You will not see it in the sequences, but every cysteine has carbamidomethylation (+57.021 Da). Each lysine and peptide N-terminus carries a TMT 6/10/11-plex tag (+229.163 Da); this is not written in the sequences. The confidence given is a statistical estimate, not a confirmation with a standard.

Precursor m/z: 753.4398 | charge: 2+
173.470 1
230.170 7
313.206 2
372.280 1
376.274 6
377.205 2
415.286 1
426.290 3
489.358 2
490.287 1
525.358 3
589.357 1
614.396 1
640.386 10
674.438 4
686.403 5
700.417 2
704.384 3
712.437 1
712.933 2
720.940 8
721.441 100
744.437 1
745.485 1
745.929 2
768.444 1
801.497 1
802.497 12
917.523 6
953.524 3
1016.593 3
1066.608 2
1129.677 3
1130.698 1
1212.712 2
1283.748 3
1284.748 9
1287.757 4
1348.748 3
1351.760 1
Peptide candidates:
- M[Oxidation]LVDGAGQIK, 99%
Modifications: oxidation on M1 | Calculated mass: 1504.8689 Da | Matched intensity: 77% | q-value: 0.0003 | Protein's organism: Chaetomium thermophilum | Observed mass: 1504.865 Da | Residues the ladder does not order: G5-A6, G7-Q8
Assigned peaks:
376.274,y1
489.358,y2
674.438,y4
802.497,y6
917.523,y7
1016.593,y8
1129.677,y9
377.205,b1
490.287,b2
589.357,b3
704.384,b4
426.290,b2-CH4SO
525.358,b3-CH4SO
640.386,b4-CH4SO
768.444,b6-CH4SO
953.524,b8-CH4SO
1066.608,b9-CH4SO
721.441,p-CH4SO(2+)
744.437,p-H2O(2+)
230.170,cleaved tag

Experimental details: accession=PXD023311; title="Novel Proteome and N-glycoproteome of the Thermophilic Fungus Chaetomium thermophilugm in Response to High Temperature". Sample species: Thermochaetoides thermophila. Conditions of this sample: strain: CGMCC 3.17990; material: mycelium; medium: CCM medium; time: 3 days growth; temperature: 30, 50 and 55 °C mixed in one TMT set; fraction: 6. Proteolysis was carried out with trypsin. Fragmentation by HCD; spectra measured on Q Exactive Plus.